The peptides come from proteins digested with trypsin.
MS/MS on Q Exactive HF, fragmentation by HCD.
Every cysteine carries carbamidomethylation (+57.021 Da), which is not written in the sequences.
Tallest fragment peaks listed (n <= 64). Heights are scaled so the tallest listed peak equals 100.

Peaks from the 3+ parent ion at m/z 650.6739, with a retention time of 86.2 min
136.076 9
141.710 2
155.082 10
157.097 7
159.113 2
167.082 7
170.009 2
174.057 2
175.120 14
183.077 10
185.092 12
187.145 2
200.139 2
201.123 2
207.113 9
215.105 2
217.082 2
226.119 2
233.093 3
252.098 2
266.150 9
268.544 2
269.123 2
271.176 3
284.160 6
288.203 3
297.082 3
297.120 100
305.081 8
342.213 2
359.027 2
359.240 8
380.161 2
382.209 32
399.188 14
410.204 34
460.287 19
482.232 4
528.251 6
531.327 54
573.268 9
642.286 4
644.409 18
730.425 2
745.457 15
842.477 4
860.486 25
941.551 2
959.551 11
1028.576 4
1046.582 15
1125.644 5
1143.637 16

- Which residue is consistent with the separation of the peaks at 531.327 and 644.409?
  The gap is 113.082, which matches leucine or isoleucine (L/I), residue mass 113.084.

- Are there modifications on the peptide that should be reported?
  Yes. Present: cyclisation to pyroglutamate on the N-terminus.

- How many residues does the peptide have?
  Residues: 18.

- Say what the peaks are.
  175.12 [y1 +R]; 288.20 [y2 +L]; 359.24 [y3 +A]; 460.29 [y4 +T]; 531.33 [y5 +A]; 644.41 [y6 +L]; 745.46 [y7 +T]; 860.49 [y8 +D]; 959.55 [y9 +V]; 1046.58 [y10 +S]; 1143.64 [y11 +P]; 183.08 [b2 +[Gln->pyro-Glu]-QA]; 297.12 [b3 +N]; 410.20 [b4 +L]; 573.27 [b5 +Y]; 271.18 [y2-NH3]; 342.21 [y3-NH3]; 842.48 [y8-H2O]; 941.55 [y9-H2O]; 1028.58 [y10-H2O]; 642.29 [b6-H2O]; 155.08 [a2]; 269.12 [a3]; 382.21 [a4]; 157.10 [internal PS-CO]; 167.08 [internal PS-H2O]; 185.09 [internal PS]; 215.11 [internal VD]; 217.08 [internal DT]; 266.15 [internal PSV-H2O]; 284.16 [internal PSV]; 399.19 [internal PSVD]; 136.08 [immonium Y]

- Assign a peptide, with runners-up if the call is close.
  [Gln->pyro-Glu]-QANLYSFPSVDTLATALR (confident, 99%)

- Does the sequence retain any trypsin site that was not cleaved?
  The peptide contains none.